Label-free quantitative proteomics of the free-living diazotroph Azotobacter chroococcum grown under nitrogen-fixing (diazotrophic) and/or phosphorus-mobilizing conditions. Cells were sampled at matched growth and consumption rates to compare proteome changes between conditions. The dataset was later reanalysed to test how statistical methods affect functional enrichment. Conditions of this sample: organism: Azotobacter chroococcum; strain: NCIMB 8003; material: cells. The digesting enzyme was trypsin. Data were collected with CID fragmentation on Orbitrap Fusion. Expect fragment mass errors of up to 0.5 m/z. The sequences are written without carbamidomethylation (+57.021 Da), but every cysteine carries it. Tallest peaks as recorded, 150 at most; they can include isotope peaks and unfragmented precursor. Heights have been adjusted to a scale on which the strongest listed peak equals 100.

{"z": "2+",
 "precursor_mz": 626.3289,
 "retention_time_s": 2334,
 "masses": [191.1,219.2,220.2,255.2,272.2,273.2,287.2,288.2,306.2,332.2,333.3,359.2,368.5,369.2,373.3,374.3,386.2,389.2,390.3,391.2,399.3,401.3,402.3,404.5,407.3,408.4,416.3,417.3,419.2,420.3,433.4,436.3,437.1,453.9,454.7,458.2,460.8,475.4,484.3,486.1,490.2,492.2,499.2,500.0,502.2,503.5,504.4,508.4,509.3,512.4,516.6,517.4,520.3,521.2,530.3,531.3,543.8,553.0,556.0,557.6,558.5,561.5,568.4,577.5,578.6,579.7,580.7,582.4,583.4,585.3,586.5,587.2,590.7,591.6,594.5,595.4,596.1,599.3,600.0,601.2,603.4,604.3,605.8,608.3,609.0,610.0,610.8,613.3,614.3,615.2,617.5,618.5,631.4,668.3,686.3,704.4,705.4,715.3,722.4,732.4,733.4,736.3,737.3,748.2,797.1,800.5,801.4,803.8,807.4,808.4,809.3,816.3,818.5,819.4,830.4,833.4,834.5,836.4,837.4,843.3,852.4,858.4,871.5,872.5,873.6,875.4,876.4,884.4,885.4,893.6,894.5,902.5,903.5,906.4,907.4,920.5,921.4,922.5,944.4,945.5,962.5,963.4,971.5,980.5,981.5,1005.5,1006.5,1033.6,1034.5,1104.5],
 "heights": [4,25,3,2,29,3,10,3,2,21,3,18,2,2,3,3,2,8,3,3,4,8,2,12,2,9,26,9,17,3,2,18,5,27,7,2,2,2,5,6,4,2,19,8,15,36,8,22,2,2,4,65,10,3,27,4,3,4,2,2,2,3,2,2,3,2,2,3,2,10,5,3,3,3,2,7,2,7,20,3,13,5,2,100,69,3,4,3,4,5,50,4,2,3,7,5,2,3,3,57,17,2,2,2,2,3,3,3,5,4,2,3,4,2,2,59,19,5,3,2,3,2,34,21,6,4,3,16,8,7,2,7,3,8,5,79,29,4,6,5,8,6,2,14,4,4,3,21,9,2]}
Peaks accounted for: a2 191.1 | b2 219.2 | y2 272.2 | b3 332.2 | y3 359.2 | a4 391.2 | b4-H2O 401.3 | b4-H2O M+1 402.3 | y8-H2O++ 408.4 | y4 416.3 | b4 419.2 | b4 M+1 420.3 | b5-H2O 502.2 | y10-H2O++ 508.4 | y10++ 517.4 | b5 520.3 | b5 M+1 521.2 | y5 530.3 | y5 M+1 531.3 | b6-H2O 603.4 | b6-H2O M+1 604.3 | y6-NH3 614.3 | precursor-H2O++ 617.5 | b7-H2O 704.4 | b7-H2O M+1 705.4 | y7-NH3 715.3 | b7 722.4 | y7 732.4 | y7 M+1 733.4 | b8-H2O 818.5 | y8 833.4 | y8 M+1 834.5 | b8 836.4 | b8 M+1 837.4 | b9 893.6 | b9 M+1 894.5 | y9-H2O 902.5 | y9 920.5 | y9 M+1 921.4 | b10-H2O 962.5 | b10 980.5 | b10 M+1 981.5 | y10 1033.6 | y10 M+1 1034.5
Possible identities:
  FALSTTTNGSPR (99%)
PTMs: none
Chemical formula: C53H86N16O19
Precursor error: +14.2 ppm
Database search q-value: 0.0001
Measured neutral mass: 1250.643 Da